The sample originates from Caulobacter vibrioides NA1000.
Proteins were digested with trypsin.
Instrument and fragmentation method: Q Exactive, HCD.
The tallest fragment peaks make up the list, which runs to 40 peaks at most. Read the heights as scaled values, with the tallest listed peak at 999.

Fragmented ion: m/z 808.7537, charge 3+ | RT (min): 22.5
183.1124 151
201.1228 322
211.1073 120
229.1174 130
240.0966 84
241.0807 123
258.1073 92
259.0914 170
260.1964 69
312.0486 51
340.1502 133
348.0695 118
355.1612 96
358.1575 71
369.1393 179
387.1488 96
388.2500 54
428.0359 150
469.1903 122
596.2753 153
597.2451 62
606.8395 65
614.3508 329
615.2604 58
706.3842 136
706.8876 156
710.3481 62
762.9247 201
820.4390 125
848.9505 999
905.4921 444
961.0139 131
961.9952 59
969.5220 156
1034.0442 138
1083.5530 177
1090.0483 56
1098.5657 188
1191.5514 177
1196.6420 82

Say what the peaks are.
848.9505 is y15^2+, 905.4921 is y16^2+, 614.3508 is y5, 201.1228 is a2, 762.9247 is y13^2+, 1098.5657 is y19^2+, 369.1393 is int(EEQ-H2O), 259.0914 is int(EE), 969.5220 is y17^2+, 706.8876 is y12^2+ isotope, 1034.0442 is y18^2+, 706.3842 is y12^2+, 340.1502 is b3-H2O, 961.0139 is y17-NH3^2+, 229.1174 is b2, 820.4390 is y14^2+, 241.0807 is int(EE-H2O), 469.1903 is b4-H2O, 211.1073 is b2-H2O, 355.1612 is int(QPE), 387.1488 is int(EEQ), 258.1073 is int(EQ), 240.0966 is int(EQ-H2O), 358.1575 is b3, 260.1964 is y2, 606.8395 is y10^2+, 597.2451 is b5-H2O, 615.2604 is b5, 1090.0483 is y19-NH3^2+, 388.2500 is y3

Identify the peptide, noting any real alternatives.
EVEEQIGDIAQSNRLQPEQLK (secure, 99%)